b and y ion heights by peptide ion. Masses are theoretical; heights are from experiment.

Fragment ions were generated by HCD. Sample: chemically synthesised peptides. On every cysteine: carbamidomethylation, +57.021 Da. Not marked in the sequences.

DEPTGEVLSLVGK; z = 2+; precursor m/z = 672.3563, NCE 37
147.113	21	y1
204.134	100	y2
245.077	39	b2
303.203	58	y3
342.130	2	b3
416.287	29	y4
500.199	2	b5
503.319	62	y5
550.322	39	y11²⁺
616.403	53	y6
629.241	2	b6
715.471	40	y7
728.310	2	b7
844.514	15	y8
901.535	79	y9
1002.583	72	y10
1099.636	21	y11

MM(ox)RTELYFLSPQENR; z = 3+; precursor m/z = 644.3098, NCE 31
175.119	6	y1
289.162	9	y2
322.162	47	y5²⁺
333.141	2	b5²⁺
365.678	11	y6²⁺
389.683	5	b6²⁺
418.204	8	y3
471.215	9	b7²⁺
544.749	10	b8²⁺
546.263	14	y4
601.291	4	b9²⁺
643.316	100	y5
665.275	10	b5
730.348	81	y6
778.359	23	b6
843.432	33	y7
941.422	33	b7
990.500	13	y8
1088.490	26	b8
1153.564	1	y9
1201.574	4	b9
1288.606	3	b10

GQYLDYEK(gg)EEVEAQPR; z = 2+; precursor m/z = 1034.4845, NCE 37
175.119	10	y1
186.087	100	b2
272.172	36	y2
349.151	36	b3
400.230	12	y3
462.235	2	b4
471.267	46	y4
577.262	3	b5
600.310	38	y5
699.378	34	y6
828.421	41	y7
869.368	1	b7
957.464	60	y8
1199.601	48	y9
1328.644	31	y10
1491.707	31	y11
1606.734	31	y12
1719.818	9	y13
1882.882	3	y14

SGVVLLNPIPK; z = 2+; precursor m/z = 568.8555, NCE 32
145.061	6	b2
147.113	5	y1
244.129	100	b3
244.166	74	y2
341.218	9	y6²⁺
343.198	29	b4
357.250	2	y3
397.760	1	y7²⁺
447.295	2	y8²⁺
454.302	34	y4
456.282	15	b5
568.345	31	y5
569.366	10	b6
681.429	64	y6
683.409	2	b7
780.461	2	b8
794.513	88	y7
893.582	67	y8
992.650	2	y9

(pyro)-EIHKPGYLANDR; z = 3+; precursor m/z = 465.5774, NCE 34
175.119	29	y1
225.123	2	b2
238.117	2	y4²⁺
290.146	8	y2
362.182	28	b3
404.189	30	y3
453.227	6	y8²⁺
460.753	3	b8²⁺
475.226	100	y4
490.277	9	b4
517.275	7	y9²⁺
588.310	34	y5
644.352	3	b6
751.373	5	y6
807.415	9	b7
808.395	8	y7
905.448	11	y8
920.499	1	b8

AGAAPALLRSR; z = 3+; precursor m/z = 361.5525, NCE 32
129.066	23	b2
175.119	5	y1
200.103	15	b3
262.151	3	y2
322.714	3	y5²⁺
358.232	10	y6²⁺
406.759	100	y7²⁺
418.252	1	y3
442.277	31	y8²⁺
477.796	18	y9²⁺
506.307	40	y10²⁺
531.336	3	y4
644.420	3	y5
715.457	4	y6
812.510	5	y7

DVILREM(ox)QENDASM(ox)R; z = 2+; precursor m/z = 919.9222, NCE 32
175.119	67	y1
215.103	44	b2
328.187	56	b3
480.223	100	y4
597.372	22	b5
709.293	11	y6
726.414	11	b6
862.409	33	y14²⁺
873.450	11	b7
1359.621	33	b11

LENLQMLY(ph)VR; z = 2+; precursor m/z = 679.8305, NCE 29
175.119	15	y1
243.134	30	b2
274.187	12	y2
357.177	55	b3
445.204	5	y6²⁺
470.261	12	b4
517.217	27	y3
558.767	3	y8²⁺
598.320	3	b5
630.301	43	y4
729.360	3	b6
761.342	100	y5
889.400	20	y6
1002.484	34	y7
1116.527	37	y8

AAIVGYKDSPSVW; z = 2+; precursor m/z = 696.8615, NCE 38
143.081	25	b2
205.097	94	y1
256.166	100	b3
304.166	22	y2
355.234	8	b4
391.198	3	y3
412.255	12	b5
488.250	15	y4
545.282	6	b11²⁺
575.319	7	b6
690.309	1	y6
818.441	13	b8
905.473	14	b9
981.468	2	y8
1038.489	8	y9
1089.557	4	b11
1137.557	4	y10

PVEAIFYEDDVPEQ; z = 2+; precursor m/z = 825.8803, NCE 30
147.076	22	y1
197.128	4	b2
276.119	7	y2
326.171	9	b3
373.172	100	y3
397.208	27	b4
472.240	2	y4
510.292	14	b5
657.361	11	b6
820.424	4	b7
949.467	3	b8
1064.494	2	b9
1179.520	10	b10
1278.589	2	b11

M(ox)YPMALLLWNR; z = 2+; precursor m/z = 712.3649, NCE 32
175.119	3	y1
289.162	4	y2
311.106	13	b2
408.159	5	b3
475.241	13	y3
539.199	1	b4
557.315	13	y9²⁺
588.325	17	y4
610.236	2	b5
701.409	21	y5
723.320	1	b6
814.493	18	y6
885.531	31	y7
1016.571	15	y8
1113.624	100	y9
1276.687	3	y10

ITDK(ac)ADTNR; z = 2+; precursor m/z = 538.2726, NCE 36
175.119	14	y1
215.139	23	b2
289.162	7	y2
330.166	1	b3
373.693	17	y6²⁺
390.210	61	y3
431.207	4	y7²⁺
481.731	4	y8²⁺
500.271	2	b4
505.237	51	y4
576.274	100	y5
746.379	62	y6
861.406	89	y7
962.454	57	y8